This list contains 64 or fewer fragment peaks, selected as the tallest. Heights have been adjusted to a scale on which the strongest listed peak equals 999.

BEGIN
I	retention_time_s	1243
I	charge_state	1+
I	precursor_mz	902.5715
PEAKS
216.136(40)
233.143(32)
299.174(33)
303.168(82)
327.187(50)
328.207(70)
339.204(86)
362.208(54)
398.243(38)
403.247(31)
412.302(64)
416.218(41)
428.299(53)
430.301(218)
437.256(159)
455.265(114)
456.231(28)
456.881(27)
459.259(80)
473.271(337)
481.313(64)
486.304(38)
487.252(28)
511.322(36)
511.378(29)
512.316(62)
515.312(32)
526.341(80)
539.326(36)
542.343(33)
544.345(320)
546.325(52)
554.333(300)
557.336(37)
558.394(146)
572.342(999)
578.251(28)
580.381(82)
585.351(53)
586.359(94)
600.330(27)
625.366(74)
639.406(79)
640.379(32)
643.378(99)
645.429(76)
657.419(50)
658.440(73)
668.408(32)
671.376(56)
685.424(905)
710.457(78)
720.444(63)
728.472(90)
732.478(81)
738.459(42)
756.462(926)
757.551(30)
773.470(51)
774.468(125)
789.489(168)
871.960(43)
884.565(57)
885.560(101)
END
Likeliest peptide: LGSSKVLAK
Conf.: confident, 98%
Molecular formula: C40H75N11O12 | Error: +5.0 ppm | Backbone bonds with an ion: 7 of 8 | Taxon: Homo sapiens | Neutral mass: 901.564 Da | Order not fixed by the main ion series: G2-S3
Identified fragments:
| m/z | ion |
|---|---|
| 430.301 | y4 |
| 558.394 | y5 |
| 645.429 | y6 |
| 789.489 | y8 |
| 473.271 | b5 |
| 572.342 | b6 |
| 685.424 | b7 |
| 756.462 | b8 |
| 455.265 | b5-H2O |
| 554.333 | b6-H2O |
| 668.408 | b7-NH3 |
| 738.459 | b8-H2O |
| 544.345 | a6 |
| 728.472 | a8 |
| 884.565 | prec-H2O |
| 216.136 | int(SK) |
| 303.168 | int(SSK) |

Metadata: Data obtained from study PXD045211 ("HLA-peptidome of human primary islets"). The analysed material came from Homo sapiens. Sample conditions: material: pancreatic islets; clinical group: non-diabetic donor; treatment: none (untreated); extract: HLA class I-bound peptides (W6/32 immunoprecipitation). Undigested sample; no protease applied. Instrument of acquisition: timsTOF SCP.